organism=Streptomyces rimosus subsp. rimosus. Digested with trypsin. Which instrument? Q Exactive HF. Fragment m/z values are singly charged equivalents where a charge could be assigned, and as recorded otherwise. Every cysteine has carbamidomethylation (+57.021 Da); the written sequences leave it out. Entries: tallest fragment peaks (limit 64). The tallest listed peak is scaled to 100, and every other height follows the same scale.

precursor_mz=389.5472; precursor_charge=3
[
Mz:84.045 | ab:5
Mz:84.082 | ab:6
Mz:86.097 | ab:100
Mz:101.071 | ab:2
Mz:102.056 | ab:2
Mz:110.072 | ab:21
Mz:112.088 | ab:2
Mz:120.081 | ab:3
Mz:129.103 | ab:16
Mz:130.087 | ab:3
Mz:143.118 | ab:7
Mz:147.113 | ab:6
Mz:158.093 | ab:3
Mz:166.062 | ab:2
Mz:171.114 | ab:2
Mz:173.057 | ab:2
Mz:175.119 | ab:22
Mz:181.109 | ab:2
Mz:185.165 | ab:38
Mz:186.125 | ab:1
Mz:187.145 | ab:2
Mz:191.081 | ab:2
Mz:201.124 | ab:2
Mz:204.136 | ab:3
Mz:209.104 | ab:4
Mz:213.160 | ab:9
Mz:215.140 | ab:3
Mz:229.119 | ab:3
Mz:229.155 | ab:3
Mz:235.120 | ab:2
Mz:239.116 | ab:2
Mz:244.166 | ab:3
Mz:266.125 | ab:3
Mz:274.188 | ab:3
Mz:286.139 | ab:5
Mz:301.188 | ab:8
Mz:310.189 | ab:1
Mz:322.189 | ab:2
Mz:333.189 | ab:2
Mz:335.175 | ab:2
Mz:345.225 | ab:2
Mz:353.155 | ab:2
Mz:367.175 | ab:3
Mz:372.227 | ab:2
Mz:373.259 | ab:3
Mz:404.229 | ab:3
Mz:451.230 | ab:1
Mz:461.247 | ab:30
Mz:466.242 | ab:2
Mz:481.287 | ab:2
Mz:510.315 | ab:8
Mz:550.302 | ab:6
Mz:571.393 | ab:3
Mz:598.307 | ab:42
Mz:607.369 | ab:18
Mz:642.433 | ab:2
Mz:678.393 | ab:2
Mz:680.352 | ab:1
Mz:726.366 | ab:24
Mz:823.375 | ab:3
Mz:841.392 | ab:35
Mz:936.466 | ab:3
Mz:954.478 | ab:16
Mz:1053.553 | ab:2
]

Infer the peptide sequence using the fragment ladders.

The precursor's neutral mass is 1165.620 Da, given m/z 389.5472 and charge 3+.

y ions: C-terminus first, starting mass water plus a proton (19.018):
y1 175.119: +156.101 = R
y3 333.189: +158.070 = a gap (could be A + S, or G + T, in either order)
y4 404.229: +71.040 = A
y5 461.247: +57.018 = G
y6 598.307: +137.060 = H
y? 726.366: +128.059 = a gap (could be Q, or A + G, in either order)
y? 841.392: +115.026 = D
y? 954.478: +113.086 = L/I
y? 1053.553: +99.075 = V
From the final y ion to the full peptide (MH+): 113.07 = L/I

These singly charged ions give only part of the sequence: LVLD<gap 128.059>HGA<gap 158.070>R. Each L may be isoleucine.

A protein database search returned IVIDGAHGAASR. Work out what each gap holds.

128.059 Da is GA, whose residues add up to 128.059.
158.070 Da is AS, whose residues add up to 158.069.
Its calculated mass is 1165.620 Da, and the precursor gives 1165.620.

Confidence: 99%
Fragment assignments: 86.097: immonium L/I | 110.072: immonium H | 112.088: immonium R-NH3 | 158.093: y1-NH3 | 173.057: int. DG | 175.119: y1 | 181.109: int. AH-CO | 185.165: a2 | 201.124: int. ID-CO | 209.104: int. AH | 213.160: b2 | 229.119: int. ID | 266.125: int. GAH | 286.139: int. IDG | 333.189: y3 | 335.175: y7++ | 404.229: y4 | 461.247: y5 | 598.307: y6 | 726.366: y8 | 823.375: y9-H2O | 841.392: y9 | 936.466: y10-H2O | 954.478: y10 | 1053.553: y11